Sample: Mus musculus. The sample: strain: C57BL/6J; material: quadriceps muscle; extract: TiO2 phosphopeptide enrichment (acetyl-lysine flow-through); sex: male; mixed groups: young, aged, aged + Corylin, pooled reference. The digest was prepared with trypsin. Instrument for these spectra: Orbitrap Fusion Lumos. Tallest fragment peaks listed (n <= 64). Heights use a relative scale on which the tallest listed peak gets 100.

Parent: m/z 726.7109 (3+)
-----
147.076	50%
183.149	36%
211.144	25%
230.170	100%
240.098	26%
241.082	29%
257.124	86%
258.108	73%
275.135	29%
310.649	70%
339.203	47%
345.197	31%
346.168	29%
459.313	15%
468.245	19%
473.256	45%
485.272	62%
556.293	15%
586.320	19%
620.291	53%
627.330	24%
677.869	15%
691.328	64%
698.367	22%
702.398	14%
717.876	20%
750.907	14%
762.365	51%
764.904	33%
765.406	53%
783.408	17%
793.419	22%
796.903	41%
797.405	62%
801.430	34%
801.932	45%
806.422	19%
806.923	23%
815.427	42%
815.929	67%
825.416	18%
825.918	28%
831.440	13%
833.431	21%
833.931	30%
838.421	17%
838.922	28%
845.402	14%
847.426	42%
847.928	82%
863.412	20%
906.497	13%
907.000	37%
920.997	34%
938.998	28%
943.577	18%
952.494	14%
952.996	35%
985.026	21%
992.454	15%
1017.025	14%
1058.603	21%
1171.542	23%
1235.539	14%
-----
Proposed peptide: [TMT6plex]-DQM[Oxidation]AATEQDK[TMT6plex]TPLQQ
Probability correct: 99%
PTMs: a TMT 6/10/11-plex tag on the N-terminus, oxidation on M3 and a TMT 6/10/11-plex tag on K10
Intensity explained: 57%
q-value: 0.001
Protein match: Sarcoplasmic/endoplasmic reticulum calcium ATPase 1 (Atp2a1, Q8R429)
Residues: 237-251
Measured neutral mass: 2177.111 Da
Stretches of unproven order: P12-L13
Labelled peaks:
| m/z | ion |
|---|---|
| 147.076 | y1 |
| 275.135 | y2 |
| 485.272 | y4 |
| 586.320 | y5 |
| 943.577 | y6 |
| 1058.603 | y7 |
| 345.197 | b1 |
| 473.256 | b2 |
| 620.291 | b3 |
| 691.328 | b4 |
| 762.365 | b5 |
| 863.412 | b6 |
| 992.454 | b7 |
| 1235.539 | b9 |
| 796.903 | b10++ |
| 847.426 | b11++ |
| 952.494 | b13++ |
| 257.124 | y2-H2O |
| 258.108 | y2-NH3 |
| 468.245 | y4-NH3 |
| 556.293 | b3-CH4SO |
| 627.330 | b4-CH4SO |
| 698.367 | b5-CH4SO |
| 845.402 | b6-H2O |
| 1171.542 | b9-CH4SO |
| 838.421 | b11-H2O++ |
| 838.922 | b11-NH3++ |
| 339.203 | PLQ internal |
| 702.398 | QDK[TMT6plex]T internal |
| 230.170 | intact tag |
| 797.405 | b10++ iso1 |
| 847.928 | b11++ iso1 |